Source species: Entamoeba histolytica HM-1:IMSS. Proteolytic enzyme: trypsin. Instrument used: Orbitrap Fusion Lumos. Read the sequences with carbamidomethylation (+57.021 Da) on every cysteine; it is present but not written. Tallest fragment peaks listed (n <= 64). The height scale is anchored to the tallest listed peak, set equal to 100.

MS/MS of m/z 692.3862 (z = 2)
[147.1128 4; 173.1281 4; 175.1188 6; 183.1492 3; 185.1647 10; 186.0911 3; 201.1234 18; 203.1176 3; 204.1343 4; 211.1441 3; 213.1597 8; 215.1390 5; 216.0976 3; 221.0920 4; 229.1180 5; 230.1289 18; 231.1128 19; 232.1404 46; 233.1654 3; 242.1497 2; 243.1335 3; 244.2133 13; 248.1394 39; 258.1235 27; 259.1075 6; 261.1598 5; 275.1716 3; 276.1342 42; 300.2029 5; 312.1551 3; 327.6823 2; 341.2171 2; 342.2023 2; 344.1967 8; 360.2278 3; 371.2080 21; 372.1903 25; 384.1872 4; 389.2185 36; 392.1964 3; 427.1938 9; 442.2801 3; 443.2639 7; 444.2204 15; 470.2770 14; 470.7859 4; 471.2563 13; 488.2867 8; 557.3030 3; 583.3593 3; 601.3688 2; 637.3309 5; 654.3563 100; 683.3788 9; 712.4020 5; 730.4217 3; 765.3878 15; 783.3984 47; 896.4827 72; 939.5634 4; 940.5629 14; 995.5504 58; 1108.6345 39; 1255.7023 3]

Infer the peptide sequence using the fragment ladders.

Taking the precursor at m/z 692.3862 with its charge of 2+, we get a neutral mass of 1382.758 Da.

y series, read from the C-terminus, beginning at water plus a proton (19.018):
y1 175.1188: +156.1010 = R
y2 232.1404: +57.0216 = G
y4 444.2204: +212.0800 = a gap that may be D + P (this step gives no order)
y5 557.3030: +113.0826 = L/I
y6 654.3563: +97.0533 = P
y7 783.3984: +129.0421 = E
y8 896.4827: +113.0843 = L/I
y9 995.5504: +99.0677 = V
y10 1108.6345: +113.0841 = L/I
y11 1255.7023: +147.0678 = F
Interval from the last y ion to the full peptide (MH+): 128.06 = Q

Take a proton (1.007) as the start and read the b series from the N-terminus:
b2 276.1342: +275.1269 = a gap that may be F + Q, or K + M(+15.99) (this step gives no order)
b3 389.2185: +113.0843 = L/I
b4 488.2867: +99.0682 = V
b5 601.3688: +113.0821 = L/I

Partial sequence: QFLVLEPL[gap 212.0800]GR. L is written for L/I.

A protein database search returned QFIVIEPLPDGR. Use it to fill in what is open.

Gap 212.0800 -> PD (212.080)
Its calculated mass is 1382.756 Da, and the precursor gives 1382.758.

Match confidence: very strong
Marked peaks: 175.12 = y(1), 232.14 = y(2), 444.22 = y(4), 557.30 = y(5), 654.36 = y(6), 327.68 = y(6) 2+, 783.40 = y(7), 896.48 = y(8), 995.55 = y(9), 1108.63 = y(10), 1255.70 = y(11), 276.13 = b(2), 389.22 = b(3), 488.29 = b(4), 601.37 = b(5), 427.19 = y(4)-NH3, 637.33 = y(6)-NH3, 765.39 = y(7)-H2O, 258.12 = b(2)-H2O, 259.11 = b(2)-NH3, 371.21 = b(3)-H2O, 372.19 = b(3)-NH3, 470.28 = b(4)-H2O, 471.26 = b(4)-NH3, 583.36 = b(5)-H2O, 712.40 = b(6)-H2O, 248.14 = a(2), 683.38 = prec-H2O 2+, 183.15 = internal-PL-CO, 185.16 = internal-IV-CO, 211.14 = internal-PL, 213.16 = internal-IV, 215.14 = internal-IE-CO, 233.17 = internal-FI-CO, 243.13 = internal-IE, 261.16 = internal-FI, 342.20 = internal-VIE, 360.23 = internal-FIV